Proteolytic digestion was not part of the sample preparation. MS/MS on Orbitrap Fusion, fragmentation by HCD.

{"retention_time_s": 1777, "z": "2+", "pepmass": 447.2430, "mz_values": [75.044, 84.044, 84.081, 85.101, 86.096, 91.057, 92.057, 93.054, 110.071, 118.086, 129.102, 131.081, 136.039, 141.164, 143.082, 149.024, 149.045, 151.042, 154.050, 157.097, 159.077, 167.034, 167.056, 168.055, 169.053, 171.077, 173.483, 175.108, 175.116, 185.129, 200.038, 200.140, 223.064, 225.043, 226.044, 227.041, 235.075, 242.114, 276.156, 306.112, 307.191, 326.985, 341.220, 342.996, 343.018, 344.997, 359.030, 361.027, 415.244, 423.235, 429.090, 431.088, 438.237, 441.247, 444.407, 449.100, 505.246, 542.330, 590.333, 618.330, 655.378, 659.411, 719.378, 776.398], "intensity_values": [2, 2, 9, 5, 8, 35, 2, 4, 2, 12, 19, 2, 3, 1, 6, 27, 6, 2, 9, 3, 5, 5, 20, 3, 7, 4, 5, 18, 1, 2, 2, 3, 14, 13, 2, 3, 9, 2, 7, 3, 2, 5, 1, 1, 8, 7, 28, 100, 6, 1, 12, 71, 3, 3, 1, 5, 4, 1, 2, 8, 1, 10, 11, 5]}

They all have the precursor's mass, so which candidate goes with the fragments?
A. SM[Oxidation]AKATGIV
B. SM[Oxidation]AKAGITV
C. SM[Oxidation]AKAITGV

Candidate C. Counting the matched b and y ions gives 6 for A, 6 for B and 10 for C.

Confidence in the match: 0.99
Matched peaks: 118.086 is y1, 175.108 is y2, 276.156 is y3, 659.411 is y7, 235.075 is b2, 306.112 is b3, 505.246 is b5, 618.330 is b6, 719.378 is b7, 776.398 is b8, 157.097 is y2-H2O, 171.077 is b2-CH4SO, 242.114 is b3-CH4SO, 441.247 is b5-CH4SO, 655.378 is b7-CH4SO, 590.333 is a6, 415.244 is p-CH4SO 2+, 438.237 is p-H2O 2+, 84.081 is immonium K-NH3, 86.096 is immonium L/I